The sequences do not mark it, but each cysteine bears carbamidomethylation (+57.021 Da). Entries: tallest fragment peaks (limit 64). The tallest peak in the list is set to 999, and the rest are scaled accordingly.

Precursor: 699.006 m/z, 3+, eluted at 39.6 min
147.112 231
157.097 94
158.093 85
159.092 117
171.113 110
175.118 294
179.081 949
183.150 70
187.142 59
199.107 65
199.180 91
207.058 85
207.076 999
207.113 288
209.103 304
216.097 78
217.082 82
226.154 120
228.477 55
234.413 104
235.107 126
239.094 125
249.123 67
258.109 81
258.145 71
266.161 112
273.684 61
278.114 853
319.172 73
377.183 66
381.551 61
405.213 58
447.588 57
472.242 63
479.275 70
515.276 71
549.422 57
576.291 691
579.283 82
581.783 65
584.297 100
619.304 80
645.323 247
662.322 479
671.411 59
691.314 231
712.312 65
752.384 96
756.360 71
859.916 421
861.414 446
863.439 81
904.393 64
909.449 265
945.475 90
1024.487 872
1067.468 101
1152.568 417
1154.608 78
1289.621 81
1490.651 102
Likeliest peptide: (carb)-YAVSEAAAHKYGIDWASGR
Confidence in the match: secure
Chemical formula: C93H135N27O29 | Share of listed intensity explained: 68% | Bonds covered: 11 of 18 | Source protein: Ficolin-3 (FCN3, O75636) | Taxon: Homo sapiens | Precursor neutral mass: 2093.996 Da | Order not fixed by the main ion series: S4-A8, G12-I13, W15-A16, S17-G18
Peak annotations: y1-NH3 = 158.093, W immonium = 159.092, int(AV) = 171.113, y1 = 175.118, a1 = 179.081, b1 = 207.076, int(AH) = 209.103, int(ASG) = 216.097, int(SE) = 217.082, int(AVS) = 258.145, int(HK) = 266.161, b2 = 278.114, y3 = 319.172, b3 = 377.183, y5 = 576.291, y11++ = 645.323, y6 = 691.314, y16++ = 859.916, y8 = 861.414, y17++ = 909.449, y9 = 1024.487, y10 = 1152.568, y11 = 1289.621

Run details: The sample material stems from Homo sapiens. The sample: material: lung tissue; clinical group: adjacent non-tumor lung; method: label-free LC-MS/MS, Q Exactive, basic reversed-phase fractionation; fraction: bRPLC fraction 11. Proteins were cut into peptides with trypsin. Fragmentation was done with HCD.